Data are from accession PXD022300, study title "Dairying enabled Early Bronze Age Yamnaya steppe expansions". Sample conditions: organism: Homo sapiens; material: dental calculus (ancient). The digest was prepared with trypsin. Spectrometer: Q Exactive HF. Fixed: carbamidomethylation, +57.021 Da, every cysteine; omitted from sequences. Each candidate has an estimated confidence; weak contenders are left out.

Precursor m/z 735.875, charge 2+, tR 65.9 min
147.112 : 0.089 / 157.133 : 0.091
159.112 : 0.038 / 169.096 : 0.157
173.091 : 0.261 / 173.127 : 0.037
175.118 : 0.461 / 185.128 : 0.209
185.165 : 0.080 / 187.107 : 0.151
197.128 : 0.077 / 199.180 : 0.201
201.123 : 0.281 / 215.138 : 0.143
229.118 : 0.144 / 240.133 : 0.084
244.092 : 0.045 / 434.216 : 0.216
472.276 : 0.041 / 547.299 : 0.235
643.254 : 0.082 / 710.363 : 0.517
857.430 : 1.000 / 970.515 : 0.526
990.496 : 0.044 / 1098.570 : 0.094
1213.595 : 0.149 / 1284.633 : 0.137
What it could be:
  VSADQLFYLMQR (99%)
Formula: C66H103N17O19S
Share of listed intensity explained: 68%
Precursor neutral mass: 1469.735 Da
Residues whose order the peaks leave open: V1-S2, M10-Q11
Annotation: y(1) 175.118, y(3) 434.216, y(4) 547.299, y(5) 710.363, y(6) 857.430, y(7) 970.515, y(8) 1098.570, y(9) 1213.595, y(10) 1284.633, b(2) 187.107, b(2)-H2O 169.096, b(3)-H2O 240.133, a(2) 159.112, int(DQ) 244.092